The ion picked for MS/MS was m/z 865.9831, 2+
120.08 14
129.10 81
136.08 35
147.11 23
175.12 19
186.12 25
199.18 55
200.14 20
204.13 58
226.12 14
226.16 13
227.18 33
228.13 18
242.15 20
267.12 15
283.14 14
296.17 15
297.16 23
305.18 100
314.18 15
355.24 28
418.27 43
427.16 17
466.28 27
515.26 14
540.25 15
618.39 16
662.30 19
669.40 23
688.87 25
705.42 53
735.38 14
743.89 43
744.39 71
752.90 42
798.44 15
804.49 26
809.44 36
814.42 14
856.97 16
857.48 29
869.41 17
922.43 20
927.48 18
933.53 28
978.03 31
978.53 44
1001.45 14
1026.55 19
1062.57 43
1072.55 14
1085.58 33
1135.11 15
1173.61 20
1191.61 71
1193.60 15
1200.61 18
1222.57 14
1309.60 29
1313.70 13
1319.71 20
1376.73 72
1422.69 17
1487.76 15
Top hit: ILQGKEEEVSSLLTGK
Match probability: 99%
Formula: C75H131N19O27; Theoretical neutral mass: 1729.9462 Da; Error: +3.2 ppm; Intensity explained: 68%; Bond coverage: 15 of 15; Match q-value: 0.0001; Protein match: PCI domain-containing protein (TGGT1_227960, A0A125YTC9); Location: 324-339; Species: Toxoplasma gondii; Observed mass: 1729.952 Da
Peak assignments: y1 +K (147.11), y2 +G (204.13), y3 +T (305.18), y4 +L (418.27), y6 +SL (618.39), y7 +S (705.42), y8 +V (804.49), y9 +E (933.53), y10 +E (1062.57), y11 +E (1191.61), y12 +K (1319.71), y13 +G (1376.73), y13^2 (688.87), y14^2 +Q (752.90), y15^2 +L (809.44), b2 +IL (227.18), b3 +Q (355.24), b6 +GKE (669.40), b7 +E (798.44), b8 +E (927.48), b9 +V (1026.55), b11 +SS (1200.61), b12 +L (1313.70), y1-18 (129.10), y2-18 (186.12), y11-18 (1173.61), y14-17 (1487.76), y14-18^2 (743.89), y14-17^2 (744.39), a2 (199.18), prec-18^2 (856.97), internal LQ (242.15), internal QGK (314.18), prec-18^2 iso1 (857.48)

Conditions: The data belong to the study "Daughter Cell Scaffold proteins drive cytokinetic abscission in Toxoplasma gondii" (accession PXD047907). Species of origin: Toxoplasma gondii GT1. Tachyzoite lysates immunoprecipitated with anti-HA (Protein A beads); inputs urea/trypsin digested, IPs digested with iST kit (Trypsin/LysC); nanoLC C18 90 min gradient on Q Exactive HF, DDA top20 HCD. Experimental condition: material: tachyzoites. Proteins were proteolysed with trypsin.